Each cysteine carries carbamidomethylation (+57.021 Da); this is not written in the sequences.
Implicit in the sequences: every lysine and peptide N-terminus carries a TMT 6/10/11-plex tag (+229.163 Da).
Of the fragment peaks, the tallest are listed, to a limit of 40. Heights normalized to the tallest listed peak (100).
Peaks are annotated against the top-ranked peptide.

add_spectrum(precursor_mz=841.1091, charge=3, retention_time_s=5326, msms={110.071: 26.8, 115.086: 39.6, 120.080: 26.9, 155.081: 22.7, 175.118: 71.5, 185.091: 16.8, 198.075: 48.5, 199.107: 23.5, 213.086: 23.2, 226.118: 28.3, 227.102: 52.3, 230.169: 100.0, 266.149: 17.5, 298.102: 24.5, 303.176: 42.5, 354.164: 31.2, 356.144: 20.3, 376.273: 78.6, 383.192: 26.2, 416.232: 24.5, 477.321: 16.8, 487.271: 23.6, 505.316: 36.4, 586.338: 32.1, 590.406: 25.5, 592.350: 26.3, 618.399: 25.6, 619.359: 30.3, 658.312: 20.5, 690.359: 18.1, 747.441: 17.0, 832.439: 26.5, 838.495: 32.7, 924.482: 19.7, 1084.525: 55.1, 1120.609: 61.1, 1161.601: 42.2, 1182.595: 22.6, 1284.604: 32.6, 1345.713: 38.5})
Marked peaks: 175.12 y1, 303.18 y2, 658.31 y5, 1084.53 y9, 1284.60 y11, 416.23 b2, 487.27 b3, 586.34 b4, 619.36 b10++, 832.44 b14++, 838.50 b6-NH3, 356.14 int(EPE), 383.19 int(PGLD), 230.17 whole tag
Plausible peptides:
#1 GEAVLRPGLDAEPELSPEEQR (good)
PTMs: only the fixed ones
Calculated monoisotopic mass: 2520.3023 Da
Intensity explained: 40%
Source protein: Protein cholesin (CHLSN, Q9BRJ6)
Protein positions: 44-64
Taxon: Homo sapiens
Measured neutral mass: 2520.305 Da

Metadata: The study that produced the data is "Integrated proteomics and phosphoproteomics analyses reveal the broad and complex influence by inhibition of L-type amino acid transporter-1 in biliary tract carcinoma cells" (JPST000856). The sample analysed here came from Homo sapiens. The sample: strain: KKU-100; material: biliary tract cancer cells; extract: whole proteome. Digestion protease: trypsin. Mass spectrometer: Q Exactive.